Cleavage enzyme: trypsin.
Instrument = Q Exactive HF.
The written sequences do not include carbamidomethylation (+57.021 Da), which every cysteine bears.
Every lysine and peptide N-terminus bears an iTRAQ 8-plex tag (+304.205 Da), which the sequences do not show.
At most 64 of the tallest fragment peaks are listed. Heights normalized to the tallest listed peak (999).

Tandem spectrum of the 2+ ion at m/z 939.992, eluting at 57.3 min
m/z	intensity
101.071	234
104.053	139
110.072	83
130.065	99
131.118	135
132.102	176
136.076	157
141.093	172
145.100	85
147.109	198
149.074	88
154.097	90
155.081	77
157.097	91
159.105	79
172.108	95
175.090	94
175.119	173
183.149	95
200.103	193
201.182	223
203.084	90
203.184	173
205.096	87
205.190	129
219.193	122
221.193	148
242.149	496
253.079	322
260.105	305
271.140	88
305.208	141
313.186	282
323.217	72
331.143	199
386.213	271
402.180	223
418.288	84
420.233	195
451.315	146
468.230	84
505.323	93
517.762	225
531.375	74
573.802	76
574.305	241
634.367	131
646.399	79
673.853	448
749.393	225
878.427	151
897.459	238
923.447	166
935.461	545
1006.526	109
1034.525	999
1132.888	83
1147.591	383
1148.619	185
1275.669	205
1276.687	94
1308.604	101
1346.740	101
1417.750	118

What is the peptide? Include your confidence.
SLEDEGVLQAAMQAL
Conf.: 99%

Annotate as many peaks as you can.
101.071	imm. Q
104.053	imm. M
132.102	y1
271.140	int QAA
313.186	y3-H2O
331.143	int AMQ
402.180	int QAAM
505.323	b2
634.367	b3
749.393	b4
878.427	b5
935.461	b6
1006.526	a7
1034.525	b7
1147.591	b8
1275.669	b9
1417.750	b11

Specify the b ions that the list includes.
b2, b3, b4, b5, b6, b7, b8, b9 and b11.

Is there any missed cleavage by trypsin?
None.